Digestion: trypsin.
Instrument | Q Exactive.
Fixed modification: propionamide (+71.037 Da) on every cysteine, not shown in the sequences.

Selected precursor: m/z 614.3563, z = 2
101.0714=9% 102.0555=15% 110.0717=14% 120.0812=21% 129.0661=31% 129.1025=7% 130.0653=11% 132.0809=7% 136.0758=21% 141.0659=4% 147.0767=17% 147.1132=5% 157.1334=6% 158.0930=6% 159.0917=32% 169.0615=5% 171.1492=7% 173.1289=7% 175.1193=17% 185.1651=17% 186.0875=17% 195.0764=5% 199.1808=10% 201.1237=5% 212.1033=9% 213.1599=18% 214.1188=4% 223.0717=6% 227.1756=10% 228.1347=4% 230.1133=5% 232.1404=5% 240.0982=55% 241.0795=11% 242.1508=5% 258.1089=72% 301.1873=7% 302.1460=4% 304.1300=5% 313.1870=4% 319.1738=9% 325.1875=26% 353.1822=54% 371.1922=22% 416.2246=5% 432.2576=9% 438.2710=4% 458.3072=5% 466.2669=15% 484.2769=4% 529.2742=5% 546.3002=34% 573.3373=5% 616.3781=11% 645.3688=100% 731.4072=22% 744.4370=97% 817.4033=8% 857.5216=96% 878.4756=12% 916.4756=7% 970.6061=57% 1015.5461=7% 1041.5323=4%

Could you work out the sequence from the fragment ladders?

The precursor has m/z 614.3563 and charge 2+, which gives a neutral mass of 1226.698 Da.

Here is the y series, read from the C-terminus and starting from water plus a proton (19.018):
y1 175.1193: +156.1015 = R
y2 232.1404: +57.0211 = G
y3 319.1738: +87.0334 = S
y4 432.2576: +113.0838 = L/I
y5 546.3002: +114.0426 = N
y6 645.3688: +99.0686 = V
y7 744.4370: +99.0682 = V
y8 857.5216: +113.0846 = L/I
y9 970.6061: +113.0845 = L/I
Gap between the last y ion and the whole peptide (MH+): 257.10 = tentatively A + W, or E + Q, order unknown

Reading the b ions from the N-terminus, with a proton (1.007) as the start:
b2 258.1089: +257.1016 = tentatively A + W, or E + Q, order unknown
b3 371.1922: +113.0833 = L/I
b4 484.2769: +113.0847 = L/I

Putting the steps together: [257.1016 Da]LLVVNLSGR. This is not a full sequence. Each L may be isoleucine.

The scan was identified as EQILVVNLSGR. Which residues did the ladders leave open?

Gap 257.1016 -> EQ (257.101)
Whole peptide: calculated 1226.698 Da, measured 1226.698.

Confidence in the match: confident
Labelled peaks:
175.12  y1
232.14  y2
319.17  y3
432.26  y4
546.30  y5
645.37  y6
744.44  y7
857.52  y8
970.61  y9
258.11  b2
371.19  b3
484.28  b4
158.09  y1-NH3
302.15  y3-NH3
529.27  y5-NH3
240.10  b2-H2O
241.08  b2-NH3
353.18  b3-H2O
466.27  b4-H2O
102.06  a1
230.11  a2
173.13  LS-CO internal
185.17  LV-CO internal
199.18  IL-CO internal
201.12  LS internal
213.16  LV internal
214.12  VN internal
227.18  IL internal
228.13  NL internal
242.15  QI internal
313.19  VVN internal
101.07  immonium Q